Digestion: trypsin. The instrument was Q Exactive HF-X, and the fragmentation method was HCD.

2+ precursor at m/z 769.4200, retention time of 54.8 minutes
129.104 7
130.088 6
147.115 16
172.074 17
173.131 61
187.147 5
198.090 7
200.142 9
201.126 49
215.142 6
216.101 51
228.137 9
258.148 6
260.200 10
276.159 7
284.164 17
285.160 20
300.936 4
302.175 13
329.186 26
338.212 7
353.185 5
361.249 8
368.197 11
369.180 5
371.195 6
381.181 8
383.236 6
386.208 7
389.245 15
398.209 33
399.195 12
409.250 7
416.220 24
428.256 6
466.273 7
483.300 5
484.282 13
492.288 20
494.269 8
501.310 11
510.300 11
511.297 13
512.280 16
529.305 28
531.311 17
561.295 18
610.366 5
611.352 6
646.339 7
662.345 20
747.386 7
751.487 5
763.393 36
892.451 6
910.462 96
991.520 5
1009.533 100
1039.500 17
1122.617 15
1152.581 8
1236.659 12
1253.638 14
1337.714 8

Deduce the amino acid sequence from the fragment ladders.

The precursor appears at m/z 769.4200 with charge 2+; its neutral mass is 1536.825 Da.

The y ions, taken from the C-terminus, build up from water plus a proton (19.018):
y1 147.115: +128.097 = K
y2 276.159: +129.044 = E
y3 389.245: +113.086 = L/I
y5 561.295: +172.050 = maybe D + G; order not shown
y6 662.345: +101.050 = T
y7 763.393: +101.048 = T
y8 910.462: +147.069 = F
y9 1009.533: +99.071 = V
y10 1122.617: +113.084 = L/I
y11 1236.659: +114.042 = N
y12 1337.714: +101.055 = T
Between the last y ion and the whole peptide (MH+): 200.12 = maybe L/I + S, or T + V; order not shown

Reading the b ions from the N-terminus, with a proton (1.007) as the start:
b2 201.126: +200.119 = maybe L/I + S, or T + V; order not shown
b3 302.175: +101.049 = T
b4 416.220: +114.045 = N
b5 529.305: +113.085 = L/I

Together the steps give [200.119 Da]TNLVFTT[172.050 Da]LEK, with each open stretch written as its mass. Read L as L or I.

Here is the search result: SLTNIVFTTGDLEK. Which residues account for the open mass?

- SL: calculated 200.116, observed 200.119
- GD: calculated 172.048, observed 172.050
Peptide mass: 1536.804 Da (calculated).

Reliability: 99%
Fragment ions:
- y1, 147.115
- y2, 276.159
- y3, 389.245
- y5, 561.295
- y6, 662.345
- y7, 763.393
- y8, 910.462
- y9, 1009.533
- y10, 1122.617
- y11, 1236.659
- y12, 1337.714
- b2, 201.126
- b3, 302.175
- b4, 416.220
- b5, 529.305
- y1-H2O, 129.104
- y1-NH3, 130.088
- y2-H2O, 258.148
- y8-H2O, 892.451
- y9-H2O, 991.520
- b3-H2O, 284.164
- b4-H2O, 398.209
- b4-NH3, 399.195
- b5-H2O, 511.297
- b5-NH3, 512.280
- b6-H2O, 610.366
- b6-NH3, 611.352
- a2, 173.131
- a5, 501.310
- int. LT-CO, 187.147
- int. TN-H2O, 198.090
- int. NI-CO, 200.142
- int. LT, 215.142
- int. TN, 216.101
- int. NI, 228.137
- int. LTN, 329.186
- int. TNIV, 428.256